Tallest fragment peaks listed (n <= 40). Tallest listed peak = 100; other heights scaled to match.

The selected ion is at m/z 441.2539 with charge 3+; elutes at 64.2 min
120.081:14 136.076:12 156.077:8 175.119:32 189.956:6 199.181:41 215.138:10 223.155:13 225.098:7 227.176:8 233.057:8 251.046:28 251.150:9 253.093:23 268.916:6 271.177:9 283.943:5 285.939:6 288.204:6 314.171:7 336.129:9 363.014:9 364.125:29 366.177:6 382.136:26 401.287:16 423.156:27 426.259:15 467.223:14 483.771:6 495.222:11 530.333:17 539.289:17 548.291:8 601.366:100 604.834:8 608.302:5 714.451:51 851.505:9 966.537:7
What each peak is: 601.366 [y5] | 714.451 [y6] | 199.181 [a2] | 175.119 [y1] | 364.125 [internal EDH-H2O] | 382.136 [internal EDH] | 253.093 [internal DH] | 539.289 [y9-H2O^2+] | 530.333 [y4] | 401.287 [y3] | 426.259 [y7^2+] | 223.155 [internal HI-CO] | 495.222 [internal LEDH] | 271.177 [y2-NH3] | 851.505 [y7] | 251.150 [internal HI] | 604.834 [y10^2+] | 227.176 [b2] | 548.291 [y9^2+] | 225.098 [internal DH-CO] | 966.537 [y8] | 314.171 [internal IAE] | 288.204 [y2] | 483.771 [y8^2+] | 366.177 [internal DHI] | 608.302 [b5]
Top hit: LLEDHIAEILR
How sure: confident
Explained intensity: 75% | From protein: Cullin family profile domain-containing protein (PTSG_09501, F2UL68) | Location: 264-274 | Protein's organism: Salpingoeca rosetta | Precursor neutral mass: 1320.740 Da

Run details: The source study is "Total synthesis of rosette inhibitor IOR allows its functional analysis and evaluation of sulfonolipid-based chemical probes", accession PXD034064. The digest was prepared with trypsin.